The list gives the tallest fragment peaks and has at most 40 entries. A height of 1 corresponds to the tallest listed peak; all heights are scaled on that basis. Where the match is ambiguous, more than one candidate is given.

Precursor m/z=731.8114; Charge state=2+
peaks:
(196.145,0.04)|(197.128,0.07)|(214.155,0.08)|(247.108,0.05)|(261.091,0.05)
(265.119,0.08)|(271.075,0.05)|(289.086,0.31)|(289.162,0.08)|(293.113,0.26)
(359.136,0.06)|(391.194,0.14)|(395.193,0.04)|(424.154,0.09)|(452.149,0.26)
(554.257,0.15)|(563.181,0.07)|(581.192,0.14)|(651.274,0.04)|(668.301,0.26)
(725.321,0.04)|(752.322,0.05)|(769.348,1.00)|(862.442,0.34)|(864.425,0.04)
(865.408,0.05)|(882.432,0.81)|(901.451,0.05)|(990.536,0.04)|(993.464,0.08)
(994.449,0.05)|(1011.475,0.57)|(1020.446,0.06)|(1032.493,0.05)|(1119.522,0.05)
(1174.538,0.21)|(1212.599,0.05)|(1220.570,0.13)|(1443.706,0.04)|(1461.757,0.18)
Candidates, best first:
1) [Formyl]-MEYEITNYSER: 0.85
Modified residues: formylation on the N-terminus | Elemental formula: C62H91N15O24S | Calculated monoisotopic mass: 1461.6082 Da | Error: +0.0 ppm | Matched intensity: 77% | Species: Saccharomyces cerevisiae
Ions assigned: 391.19 [y3] | 554.26 [y4] | 668.30 [y5] | 769.35 [y6] | 882.43 [y7] | 1011.48 [y8] | 1174.54 [y9] | 289.09 [b2] | 452.15 [b3] | 581.19 [b4] | 651.27 [y5-17] | 752.32 [y6-17] | 864.43 [y7-18] | 865.41 [y7-17] | 993.46 [y8-18] | 994.45 [y8-17] | 271.08 [b2-18] | 563.18 [b4-18] | 261.09 [a2] | 424.15 [a3] | 265.12 [EY-28 internal] | 293.11 [EY internal]

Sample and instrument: The sample originates from Saccharomyces cerevisiae. Conditions of this sample: material: affinity pull-down eluate. Digestion protease: trypsin. Instrument for these spectra: Orbitrap Fusion Lumos. Processing: isotope clusters collapsed and converted to charge 1; other peaks left as measured.